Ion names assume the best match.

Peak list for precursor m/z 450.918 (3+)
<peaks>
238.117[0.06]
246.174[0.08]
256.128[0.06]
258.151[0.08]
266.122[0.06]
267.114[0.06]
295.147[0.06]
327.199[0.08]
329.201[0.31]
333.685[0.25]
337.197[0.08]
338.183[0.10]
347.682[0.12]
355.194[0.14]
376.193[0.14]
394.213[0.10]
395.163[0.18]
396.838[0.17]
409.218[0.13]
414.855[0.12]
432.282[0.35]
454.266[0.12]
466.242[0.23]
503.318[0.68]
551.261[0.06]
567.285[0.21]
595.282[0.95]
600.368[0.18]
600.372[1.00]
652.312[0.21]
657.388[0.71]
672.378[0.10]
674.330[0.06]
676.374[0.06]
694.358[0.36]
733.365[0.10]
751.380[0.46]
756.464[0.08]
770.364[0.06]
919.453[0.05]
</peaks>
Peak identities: 238.117 = int. PAS-H2O | 256.128 = int. PAS | 329.201 = y7²⁺ | 338.183 = b3 | 347.682 = b7²⁺ | 376.193 = b8²⁺ | 409.218 = b4 | 432.282 = y4 | 454.266 = int. PASVV | 466.242 = b5 | 503.318 = y5 | 595.282 = b6 | 600.372 = y6 | 657.388 = y7 | 694.358 = b7 | 733.365 = b8-H2O | 751.380 = b8 | 756.464 = y8 | 919.453 = b10
ID: TVHAGEVGPASVVK
How sure: confident, 99%
Calculated mass: 1349.7303 Da; Backbone bonds with an ion: 8 of 13; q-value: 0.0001; Precursor neutral mass: 1349.732 Da; Residues whose order the peaks leave open: T1-H3, S11-K14

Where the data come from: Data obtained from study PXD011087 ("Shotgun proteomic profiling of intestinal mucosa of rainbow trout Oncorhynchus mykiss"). The sample derives from Oncorhynchus mykiss. Conditions of this sample: material: posterior intestinal mucosa; treatment: Yersinia ruckeri biotype 1 (CSF007-82) bath exposure; time: 3 days post exposure; extract: FASP tryptic digest. Enzymatic digestion was performed using trypsin. Acquisition was done on TripleTOF 5600.